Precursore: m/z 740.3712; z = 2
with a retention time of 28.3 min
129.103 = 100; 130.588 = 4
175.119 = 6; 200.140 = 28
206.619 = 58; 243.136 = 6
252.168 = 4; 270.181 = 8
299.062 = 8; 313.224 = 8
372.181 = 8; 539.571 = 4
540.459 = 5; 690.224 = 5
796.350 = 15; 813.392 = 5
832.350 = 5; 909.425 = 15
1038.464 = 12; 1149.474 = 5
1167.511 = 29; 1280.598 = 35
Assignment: AKLEEIEEEYAR
Confidence: very strong, 99%
PTMs: none
Monoisotopic mass: 1478.7253 Da
Backbone bonds with an ion: 6 of 11
Source protein: Toprim domain-containing protein (PF1867, Q8TZW0)
Observed mass: 1478.728 Da
Order not fixed by the main ion series: A1-K2, E7-A11
Marked peaks:
- 175.12: y_1
- 796.35: y_6
- 909.43: y_7
- 1038.46: y_8
- 1167.51: y_9
- 1280.60: y_10
- 200.14: b_2
- 313.22: b_3

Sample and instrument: The specimen is from Pyrococcus furiosus. Structure-function study of archaeal RNA polymerase and Spt4/5 in Pyrococcus furiosus. Affinity purification-mass spectrometry compared His-tagged RNA polymerase (rpoD-tagged strain) pulldowns with a His-tag-only control strain to identify interacting proteins, four replicates each. Protease used: trypsin. Instrument | Q Exactive HF.